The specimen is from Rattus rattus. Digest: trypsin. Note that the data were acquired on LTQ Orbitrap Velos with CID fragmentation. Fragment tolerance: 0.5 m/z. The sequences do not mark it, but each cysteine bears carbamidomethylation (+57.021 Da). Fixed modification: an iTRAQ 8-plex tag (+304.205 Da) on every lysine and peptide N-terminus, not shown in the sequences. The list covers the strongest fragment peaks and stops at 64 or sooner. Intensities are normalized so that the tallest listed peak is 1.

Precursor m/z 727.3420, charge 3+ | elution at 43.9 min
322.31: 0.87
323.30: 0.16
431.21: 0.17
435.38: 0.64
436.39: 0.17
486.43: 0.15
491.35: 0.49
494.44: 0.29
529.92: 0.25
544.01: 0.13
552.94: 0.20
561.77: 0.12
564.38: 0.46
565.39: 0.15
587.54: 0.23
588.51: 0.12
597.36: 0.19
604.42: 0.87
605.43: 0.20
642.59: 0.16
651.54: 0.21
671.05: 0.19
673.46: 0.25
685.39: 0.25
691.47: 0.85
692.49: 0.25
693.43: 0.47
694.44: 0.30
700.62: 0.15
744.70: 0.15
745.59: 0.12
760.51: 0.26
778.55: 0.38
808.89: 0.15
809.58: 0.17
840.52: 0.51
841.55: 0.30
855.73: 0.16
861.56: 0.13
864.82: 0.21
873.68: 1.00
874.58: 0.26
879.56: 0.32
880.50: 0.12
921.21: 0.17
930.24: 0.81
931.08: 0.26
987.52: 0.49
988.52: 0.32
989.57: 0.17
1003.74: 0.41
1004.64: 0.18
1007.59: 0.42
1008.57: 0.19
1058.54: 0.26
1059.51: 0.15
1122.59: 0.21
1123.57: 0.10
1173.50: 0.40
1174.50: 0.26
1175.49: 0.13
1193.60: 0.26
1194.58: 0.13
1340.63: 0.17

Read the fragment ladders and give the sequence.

The precursor m/z of 727.3420 at charge 3+ translates to a neutral mass of 2179.004 Da.

Stepping through the y ions from the C-terminus, beginning from water plus a proton (19.018):
y2 322.31: +303.29 = a gap, perhaps F + R, or M(+15.99) + R
y3 435.38: +113.07 = L/I
y4 564.38: +129.00 = E
y5 693.43: +129.05 = E
y6 840.52: +147.09 = maybe F, or M(+15.99)
y7 987.52: +147.00 = maybe F, or M(+15.99)
y8 1058.54: +71.02 = A
y9 1173.50: +114.96 = D
Remainder from the last y ion to MH+: 1006.51 = an open gap

b ladder, starting at 1.007 for a proton, read from the N-terminus:
b(n) 491.35: +490.34 = a gap, perhaps W, or A + D, or E + G, or S + V, after taking off the terminal +304.21
b(n) 604.42: +113.07 = L/I
b(n) 691.47: +87.05 = S
b(n) 778.55: +87.08 = S
b(n) 879.56: +101.01 = T
b(n) 1007.59: +128.03 = Q
b(n) 1122.59: +115.00 = D
b(n) 1193.60: +71.01 = A
b(n) 1340.63: +147.03 = maybe F, or M(+15.99)

Result: [490.34 Da]LSSTQDA[147.03 Da][147.09 Da]EEL[303.29 Da], incomplete where a mass is shown. L is written for L/I.

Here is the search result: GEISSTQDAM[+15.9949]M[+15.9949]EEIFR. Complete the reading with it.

- [+304.2054]-GE: calculated 490.269, observed 490.34
- M[+15.9949]: calculated 147.035, observed 147.03
- M[+15.9949]: calculated 147.035, observed 147.09
- FR: calculated 303.170, observed 303.29
Calculated mass 2179.008 Da; observed 2179.004 Da.

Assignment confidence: 0.99
Annotated peaks: b13^2+ 873.68; b3 604.42; y2 322.31; b4 691.47; b14^2+ 930.24; y3 435.38; y6 840.52; b2 491.35; y7 987.52; y5 693.43; y4 564.38; b7 1007.59; b15^2+ 1003.74; y9 1173.50; b5 778.55; b6 879.56; y7 isotope 988.52; y6 isotope 841.55; y7^2+ 494.44; b5-H2O 760.51; y9 isotope 1174.50; y8 1058.54; b9 1193.60; b4 isotope 692.49; b4-H2O 673.46; y8^2+ 529.92; y9^2+ 587.54; y10^2+ 651.54; b8 1122.59; b8-H2O^2+ 552.94; b3 isotope 605.43; b10^2+ 671.05; b9^2+ 597.36; b7 isotope 1008.57; b14-H2O^2+ 921.21; b10 1340.63; y3 isotope 436.39; y8 isotope 1059.51; y4 isotope 565.39; b11^2+ 744.70; b12^2+ 808.89; b9 isotope 1194.58; b6-H2O 861.56; b8^2+ 561.77; b6 isotope 880.50; b8 isotope 1123.57